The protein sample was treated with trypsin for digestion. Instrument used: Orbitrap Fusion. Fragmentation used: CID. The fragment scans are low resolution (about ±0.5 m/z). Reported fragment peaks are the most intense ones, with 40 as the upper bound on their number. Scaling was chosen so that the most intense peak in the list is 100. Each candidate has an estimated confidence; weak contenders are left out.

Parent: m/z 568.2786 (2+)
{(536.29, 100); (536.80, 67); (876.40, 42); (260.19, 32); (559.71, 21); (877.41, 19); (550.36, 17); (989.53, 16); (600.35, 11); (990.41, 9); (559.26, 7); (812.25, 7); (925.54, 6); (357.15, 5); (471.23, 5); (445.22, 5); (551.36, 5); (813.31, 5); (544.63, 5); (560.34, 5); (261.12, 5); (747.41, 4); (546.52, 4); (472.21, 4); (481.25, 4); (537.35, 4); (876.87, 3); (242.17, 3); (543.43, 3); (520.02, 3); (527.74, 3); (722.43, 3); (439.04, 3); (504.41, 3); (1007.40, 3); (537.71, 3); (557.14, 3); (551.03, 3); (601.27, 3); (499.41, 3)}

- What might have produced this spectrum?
  RWQEM(ox)EIK, 98%

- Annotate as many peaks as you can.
  536.29 → y4
876.40 → b6
260.19 → y2
989.53 → b7
600.35 → b4
990.41 → b7 isotope
559.26 → prec-H2O 2+
471.23 → b3
747.41 → b5
242.17 → y2-H2O
601.27 → b4 isotope

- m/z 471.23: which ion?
  m/z 471.23 is identified as b3, representing the first 3 residues (RWQ), charge 1+.

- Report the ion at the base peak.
  m/z 536.29 corresponds to y4, i.e. the last 4 residues (MEIK), charge 1+.